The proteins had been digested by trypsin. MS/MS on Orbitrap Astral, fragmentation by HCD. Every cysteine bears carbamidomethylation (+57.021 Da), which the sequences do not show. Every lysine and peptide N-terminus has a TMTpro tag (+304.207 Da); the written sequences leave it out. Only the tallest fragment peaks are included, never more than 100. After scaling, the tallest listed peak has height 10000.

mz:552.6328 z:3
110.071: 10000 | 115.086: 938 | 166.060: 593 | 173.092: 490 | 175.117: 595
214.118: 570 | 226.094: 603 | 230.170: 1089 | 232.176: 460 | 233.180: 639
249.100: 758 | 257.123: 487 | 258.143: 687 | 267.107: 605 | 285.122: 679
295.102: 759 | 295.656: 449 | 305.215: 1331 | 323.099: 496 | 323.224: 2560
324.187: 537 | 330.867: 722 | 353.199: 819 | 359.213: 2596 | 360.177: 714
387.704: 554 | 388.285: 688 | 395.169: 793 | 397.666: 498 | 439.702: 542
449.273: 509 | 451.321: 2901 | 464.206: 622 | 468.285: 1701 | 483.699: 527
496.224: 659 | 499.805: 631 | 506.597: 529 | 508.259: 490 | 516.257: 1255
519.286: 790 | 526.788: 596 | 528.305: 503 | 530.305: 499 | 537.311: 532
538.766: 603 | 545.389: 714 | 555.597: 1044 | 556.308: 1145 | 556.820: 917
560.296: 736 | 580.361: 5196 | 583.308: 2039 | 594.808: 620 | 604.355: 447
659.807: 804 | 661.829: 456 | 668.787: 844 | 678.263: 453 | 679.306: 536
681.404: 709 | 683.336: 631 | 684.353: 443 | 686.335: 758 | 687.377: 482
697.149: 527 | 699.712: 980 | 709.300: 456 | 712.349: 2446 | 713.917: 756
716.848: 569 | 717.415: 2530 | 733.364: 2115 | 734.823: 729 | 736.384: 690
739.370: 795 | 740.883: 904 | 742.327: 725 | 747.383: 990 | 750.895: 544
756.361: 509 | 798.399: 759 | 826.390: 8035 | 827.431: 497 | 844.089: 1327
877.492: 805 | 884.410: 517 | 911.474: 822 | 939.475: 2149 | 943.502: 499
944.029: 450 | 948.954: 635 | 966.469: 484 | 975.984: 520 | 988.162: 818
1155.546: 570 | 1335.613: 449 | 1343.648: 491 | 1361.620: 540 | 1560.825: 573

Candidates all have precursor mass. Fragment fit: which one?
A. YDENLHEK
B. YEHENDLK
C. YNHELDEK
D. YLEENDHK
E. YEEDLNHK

A, YDENLHEK. For the b and y ions, the match counts are 11 for A, 3 for B, 5 for C, 3 for D and 3 for E.

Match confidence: 99%
Identified fragments:
| m/z | ion |
|---|---|
| 110.071 | H immonium |
| 826.390 | b4 |
| 580.361 | y2 |
| 451.321 | y1 |
| 359.213 | y3^2 |
| 717.415 | y3 |
| 712.349 | b3 |
| 939.475 | b5 |
| 583.308 | b2 |
| 468.285 | b1 |
| 305.215 | tag ion |
| 911.474 | a5 |
| 798.399 | a4 |
| 249.100 | internal HE-H2O |
| 594.808 | y7^2 |
| 267.107 | internal HE |
| 538.766 | b6^2 |
| 684.353 | a3 |